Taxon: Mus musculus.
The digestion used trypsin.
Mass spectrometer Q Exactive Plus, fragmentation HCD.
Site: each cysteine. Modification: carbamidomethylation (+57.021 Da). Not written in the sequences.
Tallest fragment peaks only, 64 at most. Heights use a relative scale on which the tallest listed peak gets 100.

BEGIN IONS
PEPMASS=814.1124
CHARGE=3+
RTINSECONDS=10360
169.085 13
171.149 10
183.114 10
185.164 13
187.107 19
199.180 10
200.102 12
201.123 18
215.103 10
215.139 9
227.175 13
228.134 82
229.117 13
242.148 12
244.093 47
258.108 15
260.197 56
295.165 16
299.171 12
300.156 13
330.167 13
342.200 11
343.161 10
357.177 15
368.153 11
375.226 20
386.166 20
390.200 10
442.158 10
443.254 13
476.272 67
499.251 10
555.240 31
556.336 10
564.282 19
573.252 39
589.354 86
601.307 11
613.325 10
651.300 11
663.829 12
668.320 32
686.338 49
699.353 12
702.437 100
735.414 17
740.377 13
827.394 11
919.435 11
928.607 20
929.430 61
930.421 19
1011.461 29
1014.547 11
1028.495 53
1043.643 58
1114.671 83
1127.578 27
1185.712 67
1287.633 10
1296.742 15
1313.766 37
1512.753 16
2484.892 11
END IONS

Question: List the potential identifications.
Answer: LNEDTIQDVVQAADLLLLTDLK
Match confidence: very high, 99%
Competing matches: none

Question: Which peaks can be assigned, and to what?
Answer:
702.437 y6
589.354 y5
1114.671 y10
228.134 b2
1185.712 y11
476.272 y4
929.430 b8
1043.643 y9
260.197 y2
1028.495 b9
686.338 b6
244.093 internal-NE
573.252 b5
1313.766 y12
668.320 b6-H2O
555.240 b5-H2O
1011.461 b9-NH3
928.607 y8
375.226 y3
386.166 internal-QAAD
187.107 internal-DV-CO
201.123 internal-DL-CO
357.177 b3
258.108 internal-AAD
1296.742 y12-NH3
330.167 internal-DTI
300.156 internal-ADL
229.117 internal-DL
227.175 internal-LL
200.102 internal-QA
299.171 internal-VQA
242.148 internal-IQ
342.200 internal-DLL
215.103 internal-DV
343.161 internal-QDV
199.180 internal-LL-CO
215.139 internal-TI

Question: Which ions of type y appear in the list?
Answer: y2, y3, y4, y5, y6, y8, y9, y10, y11 and y12.

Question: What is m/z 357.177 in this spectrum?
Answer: m/z 357.177 is b3: the first 3 residues (LNE), charge 1+.

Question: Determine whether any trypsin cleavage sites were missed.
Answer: Missed sites: 0.